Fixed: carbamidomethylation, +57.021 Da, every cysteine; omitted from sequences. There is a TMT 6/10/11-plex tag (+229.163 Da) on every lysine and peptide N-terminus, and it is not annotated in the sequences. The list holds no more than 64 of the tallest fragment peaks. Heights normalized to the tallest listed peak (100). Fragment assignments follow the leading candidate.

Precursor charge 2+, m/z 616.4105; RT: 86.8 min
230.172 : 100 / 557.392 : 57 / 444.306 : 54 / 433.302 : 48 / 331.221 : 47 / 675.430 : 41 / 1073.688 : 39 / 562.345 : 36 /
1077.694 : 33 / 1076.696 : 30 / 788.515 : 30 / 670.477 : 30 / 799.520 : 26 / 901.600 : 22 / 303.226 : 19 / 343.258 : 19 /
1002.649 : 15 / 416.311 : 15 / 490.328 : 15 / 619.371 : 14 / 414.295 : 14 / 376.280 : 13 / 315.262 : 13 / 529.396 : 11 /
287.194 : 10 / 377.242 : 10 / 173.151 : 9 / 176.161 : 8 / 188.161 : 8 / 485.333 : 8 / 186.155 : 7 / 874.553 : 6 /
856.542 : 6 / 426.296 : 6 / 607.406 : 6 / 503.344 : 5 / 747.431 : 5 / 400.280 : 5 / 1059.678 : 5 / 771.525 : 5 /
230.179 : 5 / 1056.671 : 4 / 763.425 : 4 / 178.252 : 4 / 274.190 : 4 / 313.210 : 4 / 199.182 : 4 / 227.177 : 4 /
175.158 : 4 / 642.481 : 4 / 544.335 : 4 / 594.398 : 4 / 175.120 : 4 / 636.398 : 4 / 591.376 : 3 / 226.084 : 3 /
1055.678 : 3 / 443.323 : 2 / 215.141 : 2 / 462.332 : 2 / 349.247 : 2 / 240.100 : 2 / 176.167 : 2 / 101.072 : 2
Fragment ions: {"y1+ +K": 376.28, "y2+ +G": 433.30, "y3+ +E": 562.35, "y4+ +L": 675.43, "y5+ +I": 788.52, "y6+ +L": 901.60, "b1+ +T": 331.22, "b2+ +L": 444.31, "b3+ +I": 557.39, "b4+ +L": 670.48, "b5+ +E": 799.52, "b6+ +G": 856.54, "y3-H2O+": 544.34, "b2-H2O+": 426.30, "a1+": 303.23, "a2+": 416.31, "a3+": 529.40, "a4+": 642.48, "a5+": 771.53, "p-H2O++": 607.41, "LI-CO internal": 199.18, "LI internal": 227.18, "cleaved tag": 230.17}
Best candidate: TLILEGK 80%; else TLLLEGK 20%
Precursor neutral mass: 1230.806 Da

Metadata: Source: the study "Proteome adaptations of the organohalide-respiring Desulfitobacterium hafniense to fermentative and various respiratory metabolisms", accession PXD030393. Sample from Desulfitobacterium hafniense DCB-2. Conditions of this sample: strain: DCB-2; material: cells; extract: OFF-Gel peptide fraction; fraction: 07. Proteolytic enzyme: trypsin. Instrument: Orbitrap Fusion Lumos, HCD.